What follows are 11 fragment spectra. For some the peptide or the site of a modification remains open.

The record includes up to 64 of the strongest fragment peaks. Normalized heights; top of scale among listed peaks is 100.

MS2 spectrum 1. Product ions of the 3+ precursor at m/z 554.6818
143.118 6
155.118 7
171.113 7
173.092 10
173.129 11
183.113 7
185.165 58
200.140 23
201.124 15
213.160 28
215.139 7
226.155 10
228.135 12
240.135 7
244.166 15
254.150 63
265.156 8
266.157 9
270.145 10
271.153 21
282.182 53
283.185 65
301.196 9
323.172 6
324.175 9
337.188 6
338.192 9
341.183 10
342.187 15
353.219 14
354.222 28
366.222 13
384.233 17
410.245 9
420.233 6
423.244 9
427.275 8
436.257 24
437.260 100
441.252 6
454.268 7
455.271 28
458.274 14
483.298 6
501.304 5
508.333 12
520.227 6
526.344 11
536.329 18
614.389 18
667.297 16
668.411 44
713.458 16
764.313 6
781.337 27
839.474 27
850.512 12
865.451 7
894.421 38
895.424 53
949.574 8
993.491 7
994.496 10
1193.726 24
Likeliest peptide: (cam)-GLLKPGLNVVLEKPK (0.60); alternatively something unlisted (0.40)
Precursor neutral mass: 1661.024 Da
Fragment matches: 244.166 = y(2); 501.304 = y(4); 614.389 = y(5); 713.458 = y(6); 1193.726 = y(11); 228.135 = b(2); 850.512 = b(8); 483.298 = y(4)-H2O; 455.271 = y(8)-NH3++; 226.155 = b(4)-H2O++; 200.140 = a(2)

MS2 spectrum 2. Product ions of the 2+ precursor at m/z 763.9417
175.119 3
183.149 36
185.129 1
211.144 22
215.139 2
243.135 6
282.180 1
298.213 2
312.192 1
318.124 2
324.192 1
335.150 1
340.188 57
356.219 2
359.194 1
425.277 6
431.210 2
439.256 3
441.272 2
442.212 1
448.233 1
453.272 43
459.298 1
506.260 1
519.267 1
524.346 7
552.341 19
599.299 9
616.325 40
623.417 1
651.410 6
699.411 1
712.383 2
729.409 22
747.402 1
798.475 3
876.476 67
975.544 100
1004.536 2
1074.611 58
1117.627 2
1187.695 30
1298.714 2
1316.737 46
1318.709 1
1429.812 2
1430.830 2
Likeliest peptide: PIELVVFLPALC(cam)R (0.99)
Modifications: carbamidomethylation on C12; Molecular formula: C72H119N17O17S; Mass error: -0.1 ppm; From protein: Large ribosomal subunit protein eL8 (Rpl7a, P12970); Residues: 163-175; Taxon: Mus musculus; Precursor neutral mass: 1525.869 Da
Fragment matches: 175.119 = y(1); 335.150 = y(2); 448.233 = y(3); 519.267 = y(4); 616.325 = y(5); 729.409 = y(6); 876.476 = y(7); 975.544 = y(8); 1074.611 = y(9); 1187.695 = y(10); 1316.737 = y(11); 1429.812 = y(12); 211.144 = b(2); 340.188 = b(3); 453.272 = b(4); 552.341 = b(5); 651.410 = b(6); 798.475 = b(7); 318.124 = y(2)-NH3; 431.210 = y(3)-NH3; 599.299 = y(5)-NH3; 712.383 = y(6)-NH3; 1298.714 = y(11)-H2O; 183.149 = a(2); 312.192 = a(3); 425.277 = a(4); 524.346 = a(5); 623.417 = a(6); 185.129 = int(AL); 215.139 = int(IE-CO); 243.135 = int(IE); 282.180 = int(LPA); 356.219 = int(IEL); 441.272 = int(ELVV); 442.212 = int(PALC(cam)); 459.298 = int(LVVF)

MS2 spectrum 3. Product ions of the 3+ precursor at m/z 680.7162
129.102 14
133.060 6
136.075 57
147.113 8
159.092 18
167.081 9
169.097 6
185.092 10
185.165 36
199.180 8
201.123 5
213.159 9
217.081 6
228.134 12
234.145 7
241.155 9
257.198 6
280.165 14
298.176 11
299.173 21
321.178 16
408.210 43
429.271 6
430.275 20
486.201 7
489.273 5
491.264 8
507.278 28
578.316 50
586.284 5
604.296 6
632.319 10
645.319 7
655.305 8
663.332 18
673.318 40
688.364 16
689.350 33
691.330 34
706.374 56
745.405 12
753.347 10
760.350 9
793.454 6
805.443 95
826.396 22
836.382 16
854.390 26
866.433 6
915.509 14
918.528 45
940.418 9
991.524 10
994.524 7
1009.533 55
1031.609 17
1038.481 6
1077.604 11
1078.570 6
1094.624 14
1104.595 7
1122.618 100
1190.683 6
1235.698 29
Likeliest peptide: KKPAGPS(fo)VSELIVQAVSSSK (0.70); alternatively KKPAGPSVS(fo)ELIVQAVSSSK (0.10); alternatively something unlisted (0.20)
The fragments leave the site open.
Precursor neutral mass: 2039.127 Da
Fragment matches for the leading candidate: 147.113 = y(1); 234.145 = y(2); 321.178 = y(3); 408.210 = y(4); 507.278 = y(5); 578.316 = y(6); 706.374 = y(7); 805.443 = y(8); 918.528 = y(9); 1031.609 = y(10); 257.198 = b(2); 129.102 = b(2)++; 793.454 = b(8); 1009.533 = b(10); 1122.618 = b(11); 1235.698 = b(12); 688.364 = y(7)-H2O; 689.350 = y(7)-NH3; 991.524 = b(10)-H2O; 1094.624 = a(11); 169.097 = int(PA); 185.165 = int(IV-CO); 213.159 = int(IV); 217.081 = int(SE); 228.134 = int(VQ); 299.173 = int(VQA)

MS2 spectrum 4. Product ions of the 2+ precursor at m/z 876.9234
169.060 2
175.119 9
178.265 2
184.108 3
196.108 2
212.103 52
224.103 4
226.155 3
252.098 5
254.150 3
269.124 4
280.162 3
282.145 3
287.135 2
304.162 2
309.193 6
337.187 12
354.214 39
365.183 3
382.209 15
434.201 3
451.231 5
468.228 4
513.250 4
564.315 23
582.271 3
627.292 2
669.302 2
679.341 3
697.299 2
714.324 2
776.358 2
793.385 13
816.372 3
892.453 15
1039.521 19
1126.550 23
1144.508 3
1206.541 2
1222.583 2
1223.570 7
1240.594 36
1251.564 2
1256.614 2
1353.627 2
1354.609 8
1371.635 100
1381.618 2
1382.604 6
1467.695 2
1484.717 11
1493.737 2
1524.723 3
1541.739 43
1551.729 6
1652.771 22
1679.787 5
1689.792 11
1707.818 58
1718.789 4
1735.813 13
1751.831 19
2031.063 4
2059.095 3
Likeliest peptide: ATGIM(ox)HSFVNDIFER (0.75); alternatively something unlisted (0.25)
Precursor neutral mass: 1751.832 Da
Fragment matches: 175.119 = y(1); 304.162 = y(2); 451.231 = y(3); 564.315 = y(4); 679.341 = y(5); 793.385 = y(6); 892.453 = y(7); 1039.521 = y(8); 1126.550 = y(9); 627.292 = b(6); 714.324 = b(7); 287.135 = y(2)-NH3; 434.201 = y(3)-NH3; 776.358 = y(6)-NH3; 212.103 = b(3)-H2O

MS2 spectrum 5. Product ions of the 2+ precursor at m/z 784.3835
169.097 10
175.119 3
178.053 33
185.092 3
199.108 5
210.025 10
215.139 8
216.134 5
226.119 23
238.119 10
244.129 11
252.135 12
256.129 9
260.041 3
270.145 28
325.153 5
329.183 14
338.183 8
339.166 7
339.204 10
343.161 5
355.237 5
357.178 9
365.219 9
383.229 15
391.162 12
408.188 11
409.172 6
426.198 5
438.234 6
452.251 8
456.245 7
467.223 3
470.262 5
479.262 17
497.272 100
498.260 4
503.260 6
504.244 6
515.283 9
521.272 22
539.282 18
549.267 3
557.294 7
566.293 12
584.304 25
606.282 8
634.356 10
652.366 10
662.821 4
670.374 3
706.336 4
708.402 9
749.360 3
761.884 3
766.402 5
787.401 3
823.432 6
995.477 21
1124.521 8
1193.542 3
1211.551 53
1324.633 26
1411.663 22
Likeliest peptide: (cam)-VSISEGDDKIEYR (0.80); alternatively something unlisted (0.20)
Precursor neutral mass: 1566.752 Da
Fragment matches: 175.119 = y(1); 338.183 = y(2); 467.223 = y(3); 708.402 = y(5); 823.432 = y(6); 995.477 = y(8); 1124.521 = y(9); 1211.551 = y(10); 606.282 = y(10)++; 1324.633 = y(11); 662.821 = y(11)++; 1411.663 = y(12); 706.336 = y(12)++; 244.129 = b(2); 1193.542 = y(10)-H2O; 226.119 = b(2)-H2O; 339.204 = b(3)-H2O; 216.134 = a(2)

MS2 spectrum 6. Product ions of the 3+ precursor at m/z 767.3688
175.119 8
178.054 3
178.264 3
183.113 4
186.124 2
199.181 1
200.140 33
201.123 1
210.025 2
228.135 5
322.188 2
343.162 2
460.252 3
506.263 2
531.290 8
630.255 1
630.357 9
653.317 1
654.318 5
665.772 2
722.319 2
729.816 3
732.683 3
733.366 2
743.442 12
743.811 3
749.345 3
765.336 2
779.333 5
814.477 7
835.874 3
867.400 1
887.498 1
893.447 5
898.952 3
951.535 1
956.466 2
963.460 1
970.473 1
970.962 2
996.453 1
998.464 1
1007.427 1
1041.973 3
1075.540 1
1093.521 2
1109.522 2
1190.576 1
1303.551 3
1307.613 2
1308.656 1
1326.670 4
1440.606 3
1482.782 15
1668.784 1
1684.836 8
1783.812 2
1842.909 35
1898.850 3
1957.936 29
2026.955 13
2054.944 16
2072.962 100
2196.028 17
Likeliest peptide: NIDDGTSDRPYS(fo)HALVAGIDR (0.80); alternatively something unlisted (0.20)
Precursor neutral mass: 2299.085 Da
Fragment matches: 175.119 = y(1); 460.252 = y(4); 531.290 = y(5); 630.357 = y(6); 743.442 = y(7); 814.477 = y(8); 951.535 = y(9); 1326.670 = y(12); 1482.782 = y(13); 1684.836 = y(15); 893.447 = y(16)++; 1842.909 = y(17); 1957.936 = y(18); 653.317 = y(18)+++; 2072.962 = y(19); 1093.521 = y(20)++; 228.135 = b(2); 343.162 = b(3); 743.811 = b(13)++; 779.333 = b(14)++; 835.874 = b(15)++; 970.473 = y(18)-H2O++; 970.962 = y(18)-NH3++; 2054.944 = y(19)-H2O; 200.140 = a(2); 322.188 = int(HAL)

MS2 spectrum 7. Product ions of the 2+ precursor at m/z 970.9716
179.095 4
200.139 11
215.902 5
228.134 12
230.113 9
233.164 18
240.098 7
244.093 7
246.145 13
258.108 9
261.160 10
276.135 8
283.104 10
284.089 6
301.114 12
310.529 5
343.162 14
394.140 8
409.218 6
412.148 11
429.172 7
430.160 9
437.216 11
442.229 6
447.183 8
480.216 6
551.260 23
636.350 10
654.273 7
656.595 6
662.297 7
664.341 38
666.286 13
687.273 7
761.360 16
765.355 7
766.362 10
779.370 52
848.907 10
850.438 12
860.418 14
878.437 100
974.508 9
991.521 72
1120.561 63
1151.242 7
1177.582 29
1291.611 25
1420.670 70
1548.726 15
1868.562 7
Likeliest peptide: LGEHNIDVLEGNEQFIN (0.99)
Modifications: none; Molecular formula: C84H129N23O30; Mass error: +0.6 ppm; From protein: Trypsin (P00761); Residues: 58-74; Taxon: Sus scrofa; Precursor neutral mass: 1939.929 Da
Fragment matches: 246.145 = y(2); 437.216 = b(4); 551.260 = b(5); 664.341 = b(6); 779.370 = b(7); 878.437 = b(8); 991.521 = b(9); 1120.561 = b(10); 1177.582 = b(11); 1291.611 = b(12); 1420.670 = b(13); 1548.726 = b(14); 228.134 = y(2)-H2O; 761.360 = b(7)-H2O; 860.418 = b(8)-H2O; 974.508 = b(9)-NH3; 766.362 = b(14)-NH3++; 409.218 = a(4); 636.350 = a(6); 850.438 = a(8); 230.113 = int(EQ-CO); 233.164 = int(FI-CO); 240.098 = int(EQ-H2O); 244.093 = int(NE); 258.108 = int(EQ); 261.160 = int(FI); 276.135 = int(QF); 283.104 = int(EGN-H2O); 301.114 = int(EGN); 343.162 = int(NID); 429.172 = int(GNEQ); 430.160 = int(EGNE); 442.229 = int(NIDV)

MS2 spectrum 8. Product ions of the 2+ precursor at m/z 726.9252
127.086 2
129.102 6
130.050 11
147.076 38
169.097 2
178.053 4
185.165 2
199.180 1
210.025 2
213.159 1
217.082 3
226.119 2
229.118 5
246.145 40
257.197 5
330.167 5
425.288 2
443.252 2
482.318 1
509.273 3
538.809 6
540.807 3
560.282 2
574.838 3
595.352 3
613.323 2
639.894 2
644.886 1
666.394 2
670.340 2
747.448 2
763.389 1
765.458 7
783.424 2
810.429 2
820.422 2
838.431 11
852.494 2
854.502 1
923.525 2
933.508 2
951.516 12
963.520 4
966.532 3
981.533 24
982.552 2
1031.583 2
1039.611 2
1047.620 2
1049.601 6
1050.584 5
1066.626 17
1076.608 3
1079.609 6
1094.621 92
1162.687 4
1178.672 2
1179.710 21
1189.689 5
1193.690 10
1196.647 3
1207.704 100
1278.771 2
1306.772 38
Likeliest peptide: KKPAGPSVSELIVQ (0.99)
Modifications: none; Molecular formula: C65H113N17O20; Mass error: +0.7 ppm; From protein: Histone H1.1 (H1-1, P43275); Residues: 35-48; Taxon: Mus musculus; Precursor neutral mass: 1451.836 Da
Fragment matches: 147.076 = y(1); 246.145 = y(2); 1196.647 = y(12); 257.197 = b(2); 425.288 = b(4); 666.394 = b(7); 765.458 = b(8); 852.494 = b(9); 981.533 = b(10); 1094.621 = b(11); 1207.704 = b(12); 1306.772 = b(13); 130.050 = y(1)-NH3; 229.118 = y(2)-NH3; 747.448 = b(8)-H2O; 963.520 = b(10)-H2O; 1076.608 = b(11)-H2O; 538.809 = b(11)-H2O++; 1189.689 = b(12)-H2O; 595.352 = b(12)-H2O++; 644.886 = b(13)-H2O++; 1066.626 = a(11); 1179.710 = a(12); 1278.771 = a(13); 169.097 = int(PA); 185.165 = int(IV-CO); 213.159 = int(IV); 217.082 = int(SE); 226.119 = int(PAG); 330.167 = int(SEL); 443.252 = int(SELI); 509.273 = int(PAGPSV); 613.323 = int(PSVSEL)

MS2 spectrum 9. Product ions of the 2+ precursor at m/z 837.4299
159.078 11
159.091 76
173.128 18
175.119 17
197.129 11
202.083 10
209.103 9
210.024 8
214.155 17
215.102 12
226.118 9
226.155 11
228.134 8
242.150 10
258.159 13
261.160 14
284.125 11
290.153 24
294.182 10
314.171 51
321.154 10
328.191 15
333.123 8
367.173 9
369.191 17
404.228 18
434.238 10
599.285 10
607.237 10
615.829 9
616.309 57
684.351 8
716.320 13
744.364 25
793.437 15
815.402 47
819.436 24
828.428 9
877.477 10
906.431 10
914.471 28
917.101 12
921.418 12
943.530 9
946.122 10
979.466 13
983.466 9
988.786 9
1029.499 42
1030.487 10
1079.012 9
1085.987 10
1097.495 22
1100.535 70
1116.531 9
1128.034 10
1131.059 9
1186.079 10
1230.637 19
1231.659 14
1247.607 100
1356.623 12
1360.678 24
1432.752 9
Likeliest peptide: VDVIFADVAQPDQTR (0.99)
Modifications: none; Molecular formula: C73H116N20O25; Mass error: +1.9 ppm; From protein: rRNA 2'-O-methyltransferase fibrillarin (Fbl, P35550); Residues: 236-250; Taxon: Mus musculus; Precursor neutral mass: 1672.845 Da
Fragment matches: 175.119 = y(1); 404.228 = y(3); 616.309 = y(5); 744.364 = y(6); 815.402 = y(7); 914.471 = y(8); 1029.499 = y(9); 1100.535 = y(10); 1247.607 = y(11); 1360.678 = y(12); 215.102 = b(2); 314.171 = b(3); 258.159 = y(2)-H2O; 599.285 = y(5)-NH3; 828.428 = prec-H2O++; 226.118 = int(QP); 261.160 = int(IF)

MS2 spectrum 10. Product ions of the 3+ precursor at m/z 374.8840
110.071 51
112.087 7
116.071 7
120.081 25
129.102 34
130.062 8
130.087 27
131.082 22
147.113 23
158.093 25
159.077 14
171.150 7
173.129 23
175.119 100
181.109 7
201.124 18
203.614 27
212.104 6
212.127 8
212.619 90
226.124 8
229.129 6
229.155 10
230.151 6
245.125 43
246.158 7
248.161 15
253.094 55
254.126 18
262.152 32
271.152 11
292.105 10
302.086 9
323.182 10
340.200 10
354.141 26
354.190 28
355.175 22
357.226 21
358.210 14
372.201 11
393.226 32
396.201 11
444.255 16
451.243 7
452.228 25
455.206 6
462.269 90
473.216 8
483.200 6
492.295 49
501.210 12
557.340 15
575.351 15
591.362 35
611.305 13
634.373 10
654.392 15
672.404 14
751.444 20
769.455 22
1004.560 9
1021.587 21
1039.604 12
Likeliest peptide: T(-h2o)NRPPLSLSR (0.65); alternatively something unlisted (0.35)
Precursor neutral mass: 1121.630 Da
Fragment matches: 175.119 = y(1); 262.152 = y(2); 462.269 = y(4); 575.351 = y(5); 672.404 = y(6); 769.455 = y(7); 1039.604 = y(9); 354.190 = b(3); 451.243 = b(4); 226.124 = b(4)++; 158.093 = y(1)-NH3; 245.125 = y(2)-NH3; 357.226 = y(3)-H2O; 358.210 = y(3)-NH3; 444.255 = y(4)-H2O; 557.340 = y(5)-H2O; 654.392 = y(6)-H2O; 751.444 = y(7)-H2O; 1021.587 = y(9)-H2O; 112.087 = immonium R-NH3

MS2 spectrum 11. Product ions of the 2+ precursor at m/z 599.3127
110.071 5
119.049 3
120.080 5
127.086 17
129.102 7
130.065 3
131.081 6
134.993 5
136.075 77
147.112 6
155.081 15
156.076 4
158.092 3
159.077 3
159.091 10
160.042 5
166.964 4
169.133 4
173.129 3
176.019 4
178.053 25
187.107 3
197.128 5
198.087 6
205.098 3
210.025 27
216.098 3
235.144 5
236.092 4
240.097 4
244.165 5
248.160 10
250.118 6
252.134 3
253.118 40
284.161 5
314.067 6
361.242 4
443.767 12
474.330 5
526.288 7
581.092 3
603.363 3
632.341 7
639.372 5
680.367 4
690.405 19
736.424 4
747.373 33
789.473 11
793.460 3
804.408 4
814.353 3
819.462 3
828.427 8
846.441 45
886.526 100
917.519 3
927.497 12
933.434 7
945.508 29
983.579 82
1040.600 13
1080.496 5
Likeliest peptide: KTVTAMDVVYA (0.75); alternatively something unlisted (0.25)
Precursor neutral mass: 1196.611 Da
Fragment matches: 253.118 = y(2); 632.341 = b(6); 747.373 = b(7); 846.441 = b(8); 945.508 = b(9); 828.427 = b(8)-H2O; 927.497 = b(9)-H2O; 917.519 = a(9); 136.075 = immonium Y

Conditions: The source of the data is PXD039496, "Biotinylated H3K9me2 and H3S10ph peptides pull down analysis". The sample under study is from Mus musculus. Digestion: trypsin. Measurements were performed with Orbitrap Fusion Lumos as the instrument. Multiply charged fragments may be listed at their singly charged m/z, since the data were charge-deconvoluted.